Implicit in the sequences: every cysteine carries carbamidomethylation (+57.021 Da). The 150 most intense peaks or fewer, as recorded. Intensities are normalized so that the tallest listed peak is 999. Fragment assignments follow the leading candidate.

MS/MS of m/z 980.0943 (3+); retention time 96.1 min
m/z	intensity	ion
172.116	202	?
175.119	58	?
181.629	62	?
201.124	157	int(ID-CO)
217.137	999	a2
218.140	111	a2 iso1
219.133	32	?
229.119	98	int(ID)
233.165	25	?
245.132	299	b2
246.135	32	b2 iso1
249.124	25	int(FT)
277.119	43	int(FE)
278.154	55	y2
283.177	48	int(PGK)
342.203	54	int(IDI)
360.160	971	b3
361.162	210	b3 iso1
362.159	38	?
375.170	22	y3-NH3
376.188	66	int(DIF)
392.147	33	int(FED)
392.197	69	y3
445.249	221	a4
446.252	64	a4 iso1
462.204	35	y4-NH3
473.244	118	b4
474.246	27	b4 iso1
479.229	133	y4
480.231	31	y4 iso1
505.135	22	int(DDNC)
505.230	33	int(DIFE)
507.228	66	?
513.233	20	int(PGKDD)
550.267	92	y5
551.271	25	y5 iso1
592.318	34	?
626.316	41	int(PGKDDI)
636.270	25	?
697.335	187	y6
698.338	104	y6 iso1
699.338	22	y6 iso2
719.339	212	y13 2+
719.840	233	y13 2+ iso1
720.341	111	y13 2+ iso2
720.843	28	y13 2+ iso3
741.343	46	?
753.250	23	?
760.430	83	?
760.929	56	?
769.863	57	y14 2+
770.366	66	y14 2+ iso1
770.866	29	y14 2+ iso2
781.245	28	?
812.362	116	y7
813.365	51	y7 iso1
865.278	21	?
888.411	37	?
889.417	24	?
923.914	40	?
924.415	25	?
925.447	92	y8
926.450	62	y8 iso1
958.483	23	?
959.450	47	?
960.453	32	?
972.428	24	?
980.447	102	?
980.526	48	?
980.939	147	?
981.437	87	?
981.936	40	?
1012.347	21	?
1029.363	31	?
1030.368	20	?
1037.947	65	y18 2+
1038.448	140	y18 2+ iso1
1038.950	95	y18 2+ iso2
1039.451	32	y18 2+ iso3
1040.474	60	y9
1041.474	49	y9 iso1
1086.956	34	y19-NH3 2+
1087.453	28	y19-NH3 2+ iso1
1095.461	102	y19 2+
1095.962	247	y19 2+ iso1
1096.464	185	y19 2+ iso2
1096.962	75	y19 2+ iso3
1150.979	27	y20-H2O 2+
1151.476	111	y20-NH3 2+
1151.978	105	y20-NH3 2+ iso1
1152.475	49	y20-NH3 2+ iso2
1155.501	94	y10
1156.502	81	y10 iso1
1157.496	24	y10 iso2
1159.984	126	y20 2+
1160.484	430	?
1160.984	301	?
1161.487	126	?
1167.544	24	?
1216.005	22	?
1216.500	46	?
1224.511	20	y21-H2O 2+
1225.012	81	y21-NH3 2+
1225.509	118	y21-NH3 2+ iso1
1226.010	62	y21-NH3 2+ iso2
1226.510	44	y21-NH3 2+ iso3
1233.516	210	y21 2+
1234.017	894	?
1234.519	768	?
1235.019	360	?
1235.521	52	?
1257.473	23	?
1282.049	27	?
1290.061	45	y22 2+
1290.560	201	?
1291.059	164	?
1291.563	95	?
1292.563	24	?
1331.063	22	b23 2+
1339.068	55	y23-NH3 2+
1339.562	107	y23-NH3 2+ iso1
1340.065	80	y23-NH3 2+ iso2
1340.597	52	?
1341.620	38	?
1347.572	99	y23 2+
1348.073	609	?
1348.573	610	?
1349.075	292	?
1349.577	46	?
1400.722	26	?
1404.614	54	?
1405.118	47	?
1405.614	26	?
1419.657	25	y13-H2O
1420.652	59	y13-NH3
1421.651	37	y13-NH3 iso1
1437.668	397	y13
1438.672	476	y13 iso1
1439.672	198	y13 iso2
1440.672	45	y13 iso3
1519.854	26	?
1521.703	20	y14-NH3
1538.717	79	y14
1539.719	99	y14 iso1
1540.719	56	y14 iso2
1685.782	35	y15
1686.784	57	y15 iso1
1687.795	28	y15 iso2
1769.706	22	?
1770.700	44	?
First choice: MIDIFEDDNCFTPGKDDIDFASNMK, 0.99
PTMs: only the fixed ones
Molecular formula: C126H188N30O45S3
Calculated mass: 2937.2507 Da
Error: +3.5 ppm
Intensity explained: 58%
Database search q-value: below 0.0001
Source protein: CCAAT/enhancer-binding protein zeta (Cebpz, G3HX93)
Taxon: Cricetulus griseus

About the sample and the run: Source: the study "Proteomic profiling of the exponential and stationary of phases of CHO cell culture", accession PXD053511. The sample was taken from Cricetulus griseus. The sample: strain: CHO-K1GS (non-antibody producing); material: cell pellet; medium: CD FortiCHO with 4 mM L-glutamine; treatment: cycloheximide before harvest; dose: 100 µg/ml for 5 min; time: 96 h (exponential phase). Protein cleavage by trypsin. For these measurements the instrument was Orbitrap Eclipse and fragmentation was done by HCD.